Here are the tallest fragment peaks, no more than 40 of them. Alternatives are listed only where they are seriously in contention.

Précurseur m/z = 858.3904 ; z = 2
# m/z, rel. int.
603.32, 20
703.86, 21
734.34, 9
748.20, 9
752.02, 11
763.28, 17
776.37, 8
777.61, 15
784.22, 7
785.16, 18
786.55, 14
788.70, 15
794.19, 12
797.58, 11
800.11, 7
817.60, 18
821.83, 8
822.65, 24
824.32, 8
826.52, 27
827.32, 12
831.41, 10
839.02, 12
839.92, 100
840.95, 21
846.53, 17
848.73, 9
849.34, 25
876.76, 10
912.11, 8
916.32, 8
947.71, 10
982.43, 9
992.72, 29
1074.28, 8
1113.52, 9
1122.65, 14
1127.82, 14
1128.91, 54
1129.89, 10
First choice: (ac)-AELAEM(ox)HAAMPTTER (60%); alternatively something else (40%)
Explained peaks: 849.34 = p-18^2; 603.32 = y5; 734.34 = y6; 1113.52 = b10; 982.43 = b9

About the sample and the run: The sample comes from Ceratopteris richardii. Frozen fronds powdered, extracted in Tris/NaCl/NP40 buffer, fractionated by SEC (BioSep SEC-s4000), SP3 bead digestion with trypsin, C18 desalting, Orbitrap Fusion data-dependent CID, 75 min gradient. Sample details: run type: fraction series; material: frond extract; extract: native extract, size exclusion chromatography. The sample was digested using trypsin. Source instrument: Orbitrap Fusion. Fragment tolerance: 0.5 m/z.